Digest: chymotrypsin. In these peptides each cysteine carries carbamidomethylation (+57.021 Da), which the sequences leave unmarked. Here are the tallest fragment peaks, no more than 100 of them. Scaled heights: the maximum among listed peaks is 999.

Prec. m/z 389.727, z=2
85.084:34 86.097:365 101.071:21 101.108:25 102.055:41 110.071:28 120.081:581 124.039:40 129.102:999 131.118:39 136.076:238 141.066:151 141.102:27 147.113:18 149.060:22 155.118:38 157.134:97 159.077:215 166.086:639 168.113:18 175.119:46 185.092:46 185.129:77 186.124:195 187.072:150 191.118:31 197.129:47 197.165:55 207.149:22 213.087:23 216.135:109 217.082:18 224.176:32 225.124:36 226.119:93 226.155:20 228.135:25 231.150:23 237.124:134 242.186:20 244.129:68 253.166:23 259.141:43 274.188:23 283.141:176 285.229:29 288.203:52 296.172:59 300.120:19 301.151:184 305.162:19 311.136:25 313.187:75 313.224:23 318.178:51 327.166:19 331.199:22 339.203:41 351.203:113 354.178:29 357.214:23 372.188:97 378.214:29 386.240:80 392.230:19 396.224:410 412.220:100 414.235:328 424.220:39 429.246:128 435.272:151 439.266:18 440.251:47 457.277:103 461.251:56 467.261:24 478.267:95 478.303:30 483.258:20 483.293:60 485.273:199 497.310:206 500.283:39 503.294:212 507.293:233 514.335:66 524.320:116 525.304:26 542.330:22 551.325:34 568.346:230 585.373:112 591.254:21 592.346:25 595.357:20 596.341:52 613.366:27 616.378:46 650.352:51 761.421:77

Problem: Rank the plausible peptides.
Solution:
1) KGDKLAF (secure)

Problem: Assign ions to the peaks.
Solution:
86.097: immonium L/I
101.108: a1+
120.081: immonium F
166.086: y1+
168.113: b2-H2O+
186.124: b2+
237.124: y2+
283.141: b3-H2O+
301.151: b3+
313.224: int(KLA)
357.214: int(DKL)
412.220: b4-NH3+
414.235: int(GDKL)
429.246: b4+
478.303: y4+
514.335: a5+
524.320: b5-H2O+
525.304: b5-NH3+
542.330: b5+
585.373: a6+
595.357: b6-H2O+
596.341: b6-NH3+
613.366: b6+
650.352: y6+

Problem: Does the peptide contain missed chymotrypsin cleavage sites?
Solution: 1, C-terminal to L5.